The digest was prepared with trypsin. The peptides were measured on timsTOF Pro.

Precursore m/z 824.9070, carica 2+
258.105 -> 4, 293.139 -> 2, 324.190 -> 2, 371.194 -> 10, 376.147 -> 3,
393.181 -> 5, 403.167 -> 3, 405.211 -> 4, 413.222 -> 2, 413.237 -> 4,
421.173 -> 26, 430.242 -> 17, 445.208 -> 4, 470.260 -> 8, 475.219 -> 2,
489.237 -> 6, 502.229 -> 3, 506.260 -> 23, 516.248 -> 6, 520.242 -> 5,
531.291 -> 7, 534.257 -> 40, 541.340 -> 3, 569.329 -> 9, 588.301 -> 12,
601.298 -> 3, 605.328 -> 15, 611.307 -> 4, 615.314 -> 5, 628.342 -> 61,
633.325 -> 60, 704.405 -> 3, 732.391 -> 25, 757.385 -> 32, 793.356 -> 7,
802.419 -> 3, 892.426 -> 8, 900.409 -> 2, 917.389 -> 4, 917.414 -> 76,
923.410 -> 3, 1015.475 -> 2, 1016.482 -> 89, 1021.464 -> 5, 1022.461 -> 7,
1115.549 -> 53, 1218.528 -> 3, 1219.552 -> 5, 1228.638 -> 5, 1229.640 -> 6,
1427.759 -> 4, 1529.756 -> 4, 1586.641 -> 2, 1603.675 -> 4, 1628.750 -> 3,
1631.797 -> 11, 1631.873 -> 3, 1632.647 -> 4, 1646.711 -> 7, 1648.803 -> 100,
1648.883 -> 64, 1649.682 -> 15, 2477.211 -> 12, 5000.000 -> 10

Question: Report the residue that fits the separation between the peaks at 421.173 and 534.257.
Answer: The gap comes to 113.084. The residue that fits is leucine or isoleucine (L/I), residue mass 113.084.

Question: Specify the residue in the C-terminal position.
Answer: Arginine (R)

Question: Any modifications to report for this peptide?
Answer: Yes, as follows: carbamidomethylation on C8.

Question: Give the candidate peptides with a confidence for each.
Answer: YGAELVVC(cam)EPTPASR
Certainty: 0.99

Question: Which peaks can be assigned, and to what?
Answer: 371.19 is GAEL internal; 393.18 is a4; 413.24 is AELV internal; 421.17 is b4; 430.24 is y4; 506.26 is a5; 516.25 is b5-H2O; 531.29 is y5; 534.26 is b5; 605.33 is a6; 615.31 is b6-H2O; 628.34 is y6; 633.33 is b6; 732.39 is b7; 757.39 is y7; 892.43 is b8; 917.41 is y8; 1016.48 is y9; 1021.46 is b9; 1115.55 is y10; 1228.64 is y11; 1229.64 is y11 iso1; 1648.80 is prec